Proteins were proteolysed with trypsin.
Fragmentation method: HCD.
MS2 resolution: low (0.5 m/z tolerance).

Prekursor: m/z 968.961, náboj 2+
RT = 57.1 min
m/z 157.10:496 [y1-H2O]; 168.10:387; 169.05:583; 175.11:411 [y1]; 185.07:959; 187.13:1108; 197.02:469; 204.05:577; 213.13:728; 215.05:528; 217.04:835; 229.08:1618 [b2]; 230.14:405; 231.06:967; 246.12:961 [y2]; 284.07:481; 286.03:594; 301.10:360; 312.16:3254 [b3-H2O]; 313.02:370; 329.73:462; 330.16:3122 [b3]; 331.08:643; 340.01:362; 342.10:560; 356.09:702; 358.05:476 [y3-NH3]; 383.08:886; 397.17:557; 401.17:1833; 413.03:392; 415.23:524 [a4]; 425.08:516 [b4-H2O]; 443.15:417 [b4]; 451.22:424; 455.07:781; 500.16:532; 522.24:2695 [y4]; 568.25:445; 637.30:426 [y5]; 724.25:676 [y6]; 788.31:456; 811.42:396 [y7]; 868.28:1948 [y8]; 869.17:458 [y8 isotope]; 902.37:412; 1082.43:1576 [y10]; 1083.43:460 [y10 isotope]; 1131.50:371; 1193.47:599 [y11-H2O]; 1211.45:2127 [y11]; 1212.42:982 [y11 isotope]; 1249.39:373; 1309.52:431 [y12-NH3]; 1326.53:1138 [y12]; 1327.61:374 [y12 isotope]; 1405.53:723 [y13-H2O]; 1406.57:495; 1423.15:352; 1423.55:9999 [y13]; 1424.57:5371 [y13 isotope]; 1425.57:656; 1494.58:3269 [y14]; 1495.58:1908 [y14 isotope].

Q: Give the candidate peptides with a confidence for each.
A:
1. IDTIAPDEITGSSDFEAR: 99%